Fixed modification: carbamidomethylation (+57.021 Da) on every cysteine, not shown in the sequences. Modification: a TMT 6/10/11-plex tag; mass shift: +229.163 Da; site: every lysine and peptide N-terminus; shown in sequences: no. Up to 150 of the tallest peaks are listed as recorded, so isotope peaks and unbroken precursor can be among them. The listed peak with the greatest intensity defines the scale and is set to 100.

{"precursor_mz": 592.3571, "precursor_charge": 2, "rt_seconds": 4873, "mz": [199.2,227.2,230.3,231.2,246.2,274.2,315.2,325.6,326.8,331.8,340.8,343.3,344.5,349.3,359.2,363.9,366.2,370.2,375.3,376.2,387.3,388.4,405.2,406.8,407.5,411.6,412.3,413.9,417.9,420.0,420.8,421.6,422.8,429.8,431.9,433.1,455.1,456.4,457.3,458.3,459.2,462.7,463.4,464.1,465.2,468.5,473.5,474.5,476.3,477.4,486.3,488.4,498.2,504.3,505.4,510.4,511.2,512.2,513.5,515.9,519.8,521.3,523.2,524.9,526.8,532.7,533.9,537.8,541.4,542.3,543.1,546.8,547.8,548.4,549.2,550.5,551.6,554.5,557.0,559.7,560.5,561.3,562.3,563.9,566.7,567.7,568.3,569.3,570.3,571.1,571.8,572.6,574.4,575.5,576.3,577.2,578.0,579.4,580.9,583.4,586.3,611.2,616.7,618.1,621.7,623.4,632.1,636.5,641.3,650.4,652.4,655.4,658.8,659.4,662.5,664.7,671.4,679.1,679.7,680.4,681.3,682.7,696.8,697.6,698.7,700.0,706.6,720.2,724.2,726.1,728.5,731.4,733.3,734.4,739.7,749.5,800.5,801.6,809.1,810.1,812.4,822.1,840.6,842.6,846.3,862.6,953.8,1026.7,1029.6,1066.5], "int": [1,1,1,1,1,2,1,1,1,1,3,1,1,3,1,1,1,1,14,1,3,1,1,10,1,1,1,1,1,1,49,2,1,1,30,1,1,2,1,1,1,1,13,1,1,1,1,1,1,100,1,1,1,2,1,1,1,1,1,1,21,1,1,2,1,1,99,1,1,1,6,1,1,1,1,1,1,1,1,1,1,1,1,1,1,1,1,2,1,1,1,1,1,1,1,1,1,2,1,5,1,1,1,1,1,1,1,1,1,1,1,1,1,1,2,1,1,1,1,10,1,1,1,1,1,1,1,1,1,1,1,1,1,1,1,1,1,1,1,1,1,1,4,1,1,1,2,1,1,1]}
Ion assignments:
477.4 → b6^2
533.9 → b7^2
420.8 → b5^2
680.4 → b4
583.4 → precursor-H2O^2
840.6 → b5
340.8 → b4^2
953.8 → b6
681.3 → b4 M+1
Possible peptides:
- LLSHCLLV - secure
Modified residues: only the fixed ones
Molecular formula: C51[13C]4H95N12[15N]O13S
Precursor error: -0.1 ppm
Intensity explained: 64%
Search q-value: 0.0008
Observed mass: 1182.700 Da

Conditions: Sample origin: Homo sapiens. Enzymatic digestion was performed using trypsin. Which instrument and fragmentation? Orbitrap Fusion Lumos and CID. Fragment tolerance: 0.5 m/z.